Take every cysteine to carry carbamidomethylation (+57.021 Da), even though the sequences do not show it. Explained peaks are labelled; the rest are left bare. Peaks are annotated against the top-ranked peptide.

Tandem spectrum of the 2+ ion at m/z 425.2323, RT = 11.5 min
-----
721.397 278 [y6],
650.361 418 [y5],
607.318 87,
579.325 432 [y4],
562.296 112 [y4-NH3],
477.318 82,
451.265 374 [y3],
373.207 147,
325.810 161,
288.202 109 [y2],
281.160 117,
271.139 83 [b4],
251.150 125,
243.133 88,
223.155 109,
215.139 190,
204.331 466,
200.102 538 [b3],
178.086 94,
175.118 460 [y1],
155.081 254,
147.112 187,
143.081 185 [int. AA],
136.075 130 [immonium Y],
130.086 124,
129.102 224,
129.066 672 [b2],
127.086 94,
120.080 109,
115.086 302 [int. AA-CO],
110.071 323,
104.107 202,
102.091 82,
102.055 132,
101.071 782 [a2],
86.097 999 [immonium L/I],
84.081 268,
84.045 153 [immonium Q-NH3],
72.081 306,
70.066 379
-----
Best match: GAAAQYLR
Match confidence: confident
Elemental formula: C37H60N12O11
Mass error: -0.5 ppm
Explained intensity: 58%
Organism: Mus musculus
Observed mass: 848.450 Da

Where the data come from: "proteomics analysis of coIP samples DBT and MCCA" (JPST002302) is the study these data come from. The sample derives from Mus musculus. Experimental condition: treatment: anti-MCCA antibody pull-down. Protease for the digest: trypsin. Measured on Q Exactive (HCD).